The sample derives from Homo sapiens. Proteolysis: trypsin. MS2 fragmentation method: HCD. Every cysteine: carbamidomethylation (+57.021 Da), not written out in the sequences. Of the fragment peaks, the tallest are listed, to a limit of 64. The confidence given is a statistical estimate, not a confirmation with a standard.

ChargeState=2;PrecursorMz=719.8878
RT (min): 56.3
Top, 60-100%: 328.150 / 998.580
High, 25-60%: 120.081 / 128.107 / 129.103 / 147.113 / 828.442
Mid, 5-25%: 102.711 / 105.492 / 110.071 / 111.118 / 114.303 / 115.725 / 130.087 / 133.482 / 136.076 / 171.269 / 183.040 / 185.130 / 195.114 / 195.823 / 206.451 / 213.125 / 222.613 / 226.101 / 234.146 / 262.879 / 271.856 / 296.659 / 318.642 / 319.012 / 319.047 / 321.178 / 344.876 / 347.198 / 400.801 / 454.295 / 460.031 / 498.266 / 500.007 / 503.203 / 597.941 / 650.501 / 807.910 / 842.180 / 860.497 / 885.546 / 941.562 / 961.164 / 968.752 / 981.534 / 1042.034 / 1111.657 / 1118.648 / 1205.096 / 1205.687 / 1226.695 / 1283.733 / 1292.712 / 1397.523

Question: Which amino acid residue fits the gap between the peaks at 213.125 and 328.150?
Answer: It works out to 115.025, which fits aspartate (D) (residue mass 115.027).

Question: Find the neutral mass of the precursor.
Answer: M = (m/z − 1.00728) × 2 = 1437.761 Da.

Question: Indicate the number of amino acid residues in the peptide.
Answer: It contains 13 residues.

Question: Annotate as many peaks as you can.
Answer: 147.113 = y1 +K, 234.146 = y2 +S, 321.178 = y3 +S, 828.442 = y7, 213.125 = b2 +[+42.0106]-LG, 328.150 = b3 +D, 129.103 = y1-H2O, 130.087 = y1-NH3, 195.114 = b2-H2O, 128.107 = a1, 185.130 = a2, 120.081 = Imm-F

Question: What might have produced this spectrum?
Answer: [+42.0106]-LGDLGLGRFFSSK (confidence 99%)

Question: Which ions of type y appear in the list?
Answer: y1, y2, y3 and y7.

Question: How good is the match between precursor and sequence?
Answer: Referenced to the computed m/z of 719.8881, the error is -0.4 ppm.

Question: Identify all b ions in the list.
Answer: b2 and b3.

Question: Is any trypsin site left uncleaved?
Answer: Number missed: 1, directly after R8.